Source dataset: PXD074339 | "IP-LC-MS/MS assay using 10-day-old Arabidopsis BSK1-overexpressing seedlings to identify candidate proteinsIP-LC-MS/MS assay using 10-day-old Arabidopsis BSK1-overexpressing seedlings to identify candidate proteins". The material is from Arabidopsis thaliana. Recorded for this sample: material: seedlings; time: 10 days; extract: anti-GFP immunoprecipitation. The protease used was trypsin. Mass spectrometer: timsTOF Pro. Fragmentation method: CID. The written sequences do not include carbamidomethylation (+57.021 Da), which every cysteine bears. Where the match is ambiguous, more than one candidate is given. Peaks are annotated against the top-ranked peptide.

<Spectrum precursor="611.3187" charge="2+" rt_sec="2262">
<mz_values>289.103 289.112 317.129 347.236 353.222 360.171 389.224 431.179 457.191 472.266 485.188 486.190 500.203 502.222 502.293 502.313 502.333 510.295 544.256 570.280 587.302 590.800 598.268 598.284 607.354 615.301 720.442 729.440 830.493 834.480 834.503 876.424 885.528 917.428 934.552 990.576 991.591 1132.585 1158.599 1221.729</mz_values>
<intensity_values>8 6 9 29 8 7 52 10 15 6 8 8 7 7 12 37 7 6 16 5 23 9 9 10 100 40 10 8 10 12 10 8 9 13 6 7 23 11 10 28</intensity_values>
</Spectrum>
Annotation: 607.35 y5; 389.22 internal PYK; 615.30 b6; 502.31 internal IPYK; 347.24 y3; 587.30 a6; 834.48 y7; 1132.59 y10-H2O; 431.18 internal CGVN; 720.44 y6; 598.27 b6-NH3; 289.10 b3; 485.19 b5-NH3; 990.58 y9; 502.22 b5; 510.30 y4
Best candidate: ACGVNIPYKIS
Match confidence: 0.99
Runners-up: -
Modified residues: only the fixed ones | Elemental formula: C54H88N14O16S | Bonds covered: 7 of 10 | Observed mass: 1220.623 Da